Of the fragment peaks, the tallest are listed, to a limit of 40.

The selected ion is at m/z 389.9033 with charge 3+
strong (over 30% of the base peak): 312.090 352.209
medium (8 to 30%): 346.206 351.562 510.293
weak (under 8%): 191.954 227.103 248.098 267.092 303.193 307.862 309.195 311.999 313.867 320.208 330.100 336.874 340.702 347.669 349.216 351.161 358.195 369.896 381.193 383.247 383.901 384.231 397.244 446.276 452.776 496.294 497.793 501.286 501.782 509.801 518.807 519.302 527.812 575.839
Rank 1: DRRLRIPEL
How sure: 0.90
Formula: C50H90N18O14 | Mass error: -0.3 ppm | Backbone bonds with an ion: 4 of 8 | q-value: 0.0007 | Protein: Piezo-type mechanosensitive ion channel component 1 (PIEZO1, Q92508) | Measured neutral mass: 1166.688 Da
Identified fragments: 351.56 [y8^3] | 510.29 [b8-17^2] | 397.24 [b6-17^2] | 384.23 [p-17^3] | 518.81 [b8^2] | 340.70 [b5-17^2] | 383.90 [p-18^3] | 509.80 [b8-18^2] | 358.20 [y3] | 349.22 [b5^2]

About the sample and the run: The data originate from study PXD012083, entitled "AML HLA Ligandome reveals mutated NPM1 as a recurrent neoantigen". Sample organism: Homo sapiens. Experimental condition: material: peripheral blood mononuclear cells; clinical group: acute myeloid leukemia; extract: HLA-bound peptides (immunoprecipitation). The peptides were measured without protease digestion. Fragmentation type: CID.